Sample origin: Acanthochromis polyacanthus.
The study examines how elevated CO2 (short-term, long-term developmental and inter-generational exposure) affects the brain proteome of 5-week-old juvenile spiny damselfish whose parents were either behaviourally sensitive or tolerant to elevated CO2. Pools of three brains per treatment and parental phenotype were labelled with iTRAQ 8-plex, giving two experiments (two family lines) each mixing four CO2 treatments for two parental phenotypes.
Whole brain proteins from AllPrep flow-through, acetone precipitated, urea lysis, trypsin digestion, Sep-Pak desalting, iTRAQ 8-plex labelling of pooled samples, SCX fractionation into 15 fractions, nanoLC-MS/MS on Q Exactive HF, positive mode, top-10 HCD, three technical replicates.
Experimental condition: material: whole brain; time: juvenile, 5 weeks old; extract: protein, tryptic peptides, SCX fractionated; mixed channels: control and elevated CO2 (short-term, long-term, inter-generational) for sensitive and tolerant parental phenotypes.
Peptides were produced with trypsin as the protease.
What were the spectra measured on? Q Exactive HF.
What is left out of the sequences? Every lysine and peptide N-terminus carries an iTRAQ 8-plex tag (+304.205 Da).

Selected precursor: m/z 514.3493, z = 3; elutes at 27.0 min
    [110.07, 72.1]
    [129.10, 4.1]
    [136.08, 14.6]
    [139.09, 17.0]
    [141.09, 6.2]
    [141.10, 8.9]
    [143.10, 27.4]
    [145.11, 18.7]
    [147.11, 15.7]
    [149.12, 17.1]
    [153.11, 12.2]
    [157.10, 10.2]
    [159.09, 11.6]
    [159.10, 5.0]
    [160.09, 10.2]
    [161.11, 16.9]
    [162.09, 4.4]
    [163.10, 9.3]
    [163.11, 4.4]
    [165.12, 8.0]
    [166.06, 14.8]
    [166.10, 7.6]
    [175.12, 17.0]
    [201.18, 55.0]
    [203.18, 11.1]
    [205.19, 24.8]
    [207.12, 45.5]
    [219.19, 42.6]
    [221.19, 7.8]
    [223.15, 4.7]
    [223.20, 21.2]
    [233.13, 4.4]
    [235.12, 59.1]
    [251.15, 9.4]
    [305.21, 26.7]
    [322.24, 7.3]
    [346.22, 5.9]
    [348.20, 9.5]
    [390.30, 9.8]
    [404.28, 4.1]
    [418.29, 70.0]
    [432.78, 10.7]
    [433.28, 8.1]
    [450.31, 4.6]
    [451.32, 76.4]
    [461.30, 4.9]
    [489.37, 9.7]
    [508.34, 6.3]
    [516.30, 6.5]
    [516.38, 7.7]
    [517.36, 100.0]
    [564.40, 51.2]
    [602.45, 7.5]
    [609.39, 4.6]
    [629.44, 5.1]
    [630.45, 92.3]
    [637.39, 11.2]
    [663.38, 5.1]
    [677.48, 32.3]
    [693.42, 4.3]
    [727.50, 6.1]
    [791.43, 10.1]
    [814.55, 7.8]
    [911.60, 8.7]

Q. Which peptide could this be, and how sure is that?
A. LVIPHLLK - 99%

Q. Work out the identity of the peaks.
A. b2 (517.36), b3 (630.45), y1 (451.32), imm H (110.07), b1 (418.29), int PH (235.12), y2 (564.40), int PH-CO (207.12), y3 (677.48), intact tag (305.21), b5++ (432.78), a1 (390.30), a2 (489.37), int IPH (348.20), int HL (251.15), y4 (814.55), a3 (602.45), b4 (727.50), int HL-CO (223.15)

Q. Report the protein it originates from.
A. Hydroxysteroid dehydrogenase-like protein 2 (A0A3Q1F970), residues 136 to 143 (not unique: other genes encoding it, 1).

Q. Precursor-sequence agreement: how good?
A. Computed m/z 514.3515, giving -4.2 ppm error.

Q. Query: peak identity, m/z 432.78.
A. m/z: 432.78 | Ion: b5++ | Description: the first 5 residues (LVIPH), charge 2+